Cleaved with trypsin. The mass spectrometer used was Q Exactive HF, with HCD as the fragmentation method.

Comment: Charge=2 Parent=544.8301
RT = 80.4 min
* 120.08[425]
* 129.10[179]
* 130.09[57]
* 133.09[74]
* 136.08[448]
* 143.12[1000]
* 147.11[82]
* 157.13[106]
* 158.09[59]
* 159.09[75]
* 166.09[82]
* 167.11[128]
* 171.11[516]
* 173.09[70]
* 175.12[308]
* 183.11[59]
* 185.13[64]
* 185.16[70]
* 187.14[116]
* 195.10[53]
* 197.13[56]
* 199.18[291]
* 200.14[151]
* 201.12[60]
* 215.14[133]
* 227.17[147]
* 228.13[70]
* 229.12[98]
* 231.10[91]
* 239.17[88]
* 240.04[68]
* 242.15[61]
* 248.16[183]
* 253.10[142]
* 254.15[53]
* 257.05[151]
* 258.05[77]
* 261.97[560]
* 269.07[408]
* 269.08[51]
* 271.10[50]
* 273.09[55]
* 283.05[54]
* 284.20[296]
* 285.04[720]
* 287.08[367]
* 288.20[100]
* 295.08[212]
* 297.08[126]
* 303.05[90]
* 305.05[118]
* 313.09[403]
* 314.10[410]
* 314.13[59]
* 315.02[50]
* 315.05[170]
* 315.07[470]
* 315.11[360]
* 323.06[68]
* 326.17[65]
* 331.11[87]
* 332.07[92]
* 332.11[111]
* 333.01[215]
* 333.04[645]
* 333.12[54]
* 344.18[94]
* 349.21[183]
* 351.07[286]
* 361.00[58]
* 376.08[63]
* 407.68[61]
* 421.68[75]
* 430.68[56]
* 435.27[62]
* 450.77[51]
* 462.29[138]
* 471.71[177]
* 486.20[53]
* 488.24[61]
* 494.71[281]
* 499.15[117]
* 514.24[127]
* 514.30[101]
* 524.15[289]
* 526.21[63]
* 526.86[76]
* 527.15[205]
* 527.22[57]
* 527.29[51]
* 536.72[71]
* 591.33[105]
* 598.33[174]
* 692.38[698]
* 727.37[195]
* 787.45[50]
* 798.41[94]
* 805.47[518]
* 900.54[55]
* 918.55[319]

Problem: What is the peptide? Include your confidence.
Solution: GILLTELTTK, very strong

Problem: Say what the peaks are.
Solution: 129.10: y1-H2O, 130.09: y1-NH3, 143.12: a2, 147.11: y1, 171.11: b2, 248.16: y2, 284.20: b3, 326.17: int(LTE-H2O), 344.18: int(LTE), 349.21: y3, 450.77: y8-H2O++, 462.29: y4, 591.33: y5, 692.38: y6, 787.45: y7-H2O, 805.47: y7, 900.54: y8-H2O, 918.55: y8

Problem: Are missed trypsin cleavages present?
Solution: It has none.

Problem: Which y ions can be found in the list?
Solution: y1, y2, y3, y4, y5, y6, y7 and y8.